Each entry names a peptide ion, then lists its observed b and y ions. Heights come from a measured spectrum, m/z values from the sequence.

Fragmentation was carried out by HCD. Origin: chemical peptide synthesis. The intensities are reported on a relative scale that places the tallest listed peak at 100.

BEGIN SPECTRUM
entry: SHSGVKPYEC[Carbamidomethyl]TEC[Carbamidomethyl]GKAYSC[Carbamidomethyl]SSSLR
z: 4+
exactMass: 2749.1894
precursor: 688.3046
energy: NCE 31
175.12 (13) (y1)
225.10 (100) (b2)
312.13 (11) (b3)
468.22 (12) (b5)
549.30 (15) (y5)
573.26 (6) (b10 2+)
596.32 (8) (b6)
597.93 (7) (b16 3+)
608.29 (7) (y11 2+)
709.33 (18) (y6)
718.97 (15) (y18 3+)
752.83 (10) (y13 2+)
761.67 (7) (y19 3+)
796.36 (54) (y7)
803.35 (14) (y14 2+)
842.71 (42) (y22 3+)
947.89 (12) (y16 2+)
959.43 (34) (y8)
1029.42 (10) (y17 2+)
1030.46 (43) (y9)
1077.95 (42) (y18 2+)
1215.58 (7) (y11)
END SPECTRUM

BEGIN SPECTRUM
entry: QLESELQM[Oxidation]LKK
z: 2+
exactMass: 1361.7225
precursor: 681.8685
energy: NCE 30
147.11 (52) (y1)
242.15 (41) (b2)
275.21 (30) (y2)
371.19 (17) (b3)
388.29 (13) (y3)
453.26 (5) (y7 2+)
496.78 (23) (y8 2+)
535.33 (21) (y4)
561.30 (20) (y9 2+)
617.84 (14) (y10 2+)
663.39 (25) (y5)
776.47 (35) (y6)
905.51 (22) (y7)
992.54 (69) (y8)
1121.59 (100) (y9)
END SPECTRUM

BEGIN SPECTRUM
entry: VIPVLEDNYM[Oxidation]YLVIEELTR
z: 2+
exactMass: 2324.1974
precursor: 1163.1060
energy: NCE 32
175.12 (19) (y1)
213.16 (23) (b2)
276.17 (12) (y2)
310.21 (89) (b3)
389.25 (22) (y3)
409.28 (24) (b4)
518.29 (35) (y4)
522.36 (7) (b5)
647.34 (66) (y5)
760.42 (100) (y6)
859.49 (80) (y7)
958.97 (9) (y15 2+)
972.57 (54) (y8)
1057.03 (66) (y17 2+)
1135.64 (69) (y9)
1190.58 (7) (b10)
1282.67 (52) (y10)
1353.64 (12) (b11)
1445.73 (34) (y11)
1466.72 (5) (b12)
1559.78 (29) (y12)
1674.80 (36) (y13)
1803.85 (32) (y14)
1916.93 (20) (y15)
END SPECTRUM

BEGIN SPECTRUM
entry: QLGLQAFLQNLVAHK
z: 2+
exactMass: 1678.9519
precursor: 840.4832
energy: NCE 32
147.11 (43) (y1)
242.15 (60) (b2)
284.17 (31) (y2)
299.17 (54) (b3)
355.21 (69) (y3)
412.26 (34) (b4)
454.28 (24) (y4)
681.40 (26) (y6)
809.46 (34) (y7)
922.55 (55) (y8)
1069.62 (91) (y9)
1140.65 (100) (y10)
1268.71 (43) (y11)
1438.82 (37) (y13)
END SPECTRUM